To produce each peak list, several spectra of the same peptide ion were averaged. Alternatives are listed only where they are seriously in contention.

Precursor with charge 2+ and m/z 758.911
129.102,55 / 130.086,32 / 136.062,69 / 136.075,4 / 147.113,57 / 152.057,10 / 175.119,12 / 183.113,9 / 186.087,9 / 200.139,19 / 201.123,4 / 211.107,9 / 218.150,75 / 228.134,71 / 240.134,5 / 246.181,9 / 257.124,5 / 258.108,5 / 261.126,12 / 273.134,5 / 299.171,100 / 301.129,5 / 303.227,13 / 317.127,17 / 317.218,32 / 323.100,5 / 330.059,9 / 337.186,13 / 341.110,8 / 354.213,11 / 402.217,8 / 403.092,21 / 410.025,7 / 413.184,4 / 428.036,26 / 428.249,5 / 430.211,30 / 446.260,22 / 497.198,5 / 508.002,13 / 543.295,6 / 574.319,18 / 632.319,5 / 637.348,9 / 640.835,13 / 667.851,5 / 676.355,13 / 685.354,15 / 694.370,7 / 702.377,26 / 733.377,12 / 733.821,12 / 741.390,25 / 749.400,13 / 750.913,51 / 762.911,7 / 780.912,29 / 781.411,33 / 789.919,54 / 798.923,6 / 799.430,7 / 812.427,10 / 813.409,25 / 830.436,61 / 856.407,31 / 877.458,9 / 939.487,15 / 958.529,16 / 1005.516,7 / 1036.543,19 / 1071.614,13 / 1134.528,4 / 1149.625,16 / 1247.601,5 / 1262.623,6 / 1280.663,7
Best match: INAM[Oxidation]LKQQQEVAK 99%
Modified residues: oxidation on M4 | Molecular formula: C64H113N19O21S | Calculated mass: 1515.8079 Da | Share of listed intensity explained: 48% | Cleavages seen: 11 of 12 | Protein: DNA-directed RNA polymerase subunit beta (rpoB, P0A8V2) | Residues: 1128-1140 | Protein's organism: Escherichia coli
Ions assigned: 147.113 = y1; 218.150 = y2; 317.218 = y3; 446.260 = y4; 574.319 = y5; 702.377 = y6; 830.436 = y7; 958.529 = y8; 1071.614 = y9; 228.134 = b2; 299.171 = b3; 129.102 = y1-H2O; 130.086 = y1-NH3; 201.123 = y2-NH3; 428.249 = y4-H2O; 685.354 = y6-NH3; 812.427 = y7-H2O; 813.409 = y7-NH3; 211.107 = b2-NH3; 200.139 = a2; 186.087 = int NA; 257.124 = int QQ; 258.108 = int QE; 261.126 = int M[Oxidation]L

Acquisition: Taxonomy: Escherichia coli. Fragmented by HCD.